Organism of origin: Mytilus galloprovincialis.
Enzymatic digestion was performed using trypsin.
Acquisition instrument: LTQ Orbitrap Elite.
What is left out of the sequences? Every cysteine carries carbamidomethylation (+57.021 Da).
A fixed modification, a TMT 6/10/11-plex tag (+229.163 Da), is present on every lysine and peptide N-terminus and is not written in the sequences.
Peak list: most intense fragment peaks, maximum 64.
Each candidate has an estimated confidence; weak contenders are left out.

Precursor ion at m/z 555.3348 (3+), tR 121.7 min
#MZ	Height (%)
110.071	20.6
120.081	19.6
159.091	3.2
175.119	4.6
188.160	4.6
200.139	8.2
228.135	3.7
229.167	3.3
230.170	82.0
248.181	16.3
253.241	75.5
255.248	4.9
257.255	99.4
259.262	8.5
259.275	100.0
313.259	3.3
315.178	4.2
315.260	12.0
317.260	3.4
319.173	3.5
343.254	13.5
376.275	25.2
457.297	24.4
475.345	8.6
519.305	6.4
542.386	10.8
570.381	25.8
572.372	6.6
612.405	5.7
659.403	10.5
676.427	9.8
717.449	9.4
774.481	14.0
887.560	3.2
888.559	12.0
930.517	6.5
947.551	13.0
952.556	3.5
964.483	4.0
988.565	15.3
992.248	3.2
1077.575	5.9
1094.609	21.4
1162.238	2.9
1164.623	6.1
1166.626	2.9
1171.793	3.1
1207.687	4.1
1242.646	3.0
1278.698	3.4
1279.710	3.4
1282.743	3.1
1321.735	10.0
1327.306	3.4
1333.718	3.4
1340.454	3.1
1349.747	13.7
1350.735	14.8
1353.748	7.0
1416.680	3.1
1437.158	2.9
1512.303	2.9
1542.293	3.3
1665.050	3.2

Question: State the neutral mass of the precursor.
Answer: 1662.983 Da, from (m/z − 1.00728) × 3.

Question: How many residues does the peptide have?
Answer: Length: 11 residues.

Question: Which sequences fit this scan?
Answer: INIFGVDSGRK
How sure: 0.99

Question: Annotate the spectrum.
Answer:
* 120.081 = Imm-F
* 230.170 = cleaved tag
* 315.260 = a1+
* 343.254 = b1+
* 376.275 = y1+
* 457.297 = b2+
* 542.386 = a3+
* 570.381 = b3+
* 572.372 = y3-NH3+
* 659.403 = y4-NH3+
* 676.427 = y4+
* 717.449 = b4+
* 774.481 = b5+
* 930.517 = y7-NH3+
* 947.551 = y7+
* 988.565 = b7+
* 1077.575 = y8-NH3+
* 1094.609 = y8+
* 1207.687 = y9+
* 1321.735 = y10+

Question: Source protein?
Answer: WD repeat-containing protein 61 (MGAL_10B026587, A0A8B6GS64), residues 131 to 141 (other genes whose proteins hold it: 1).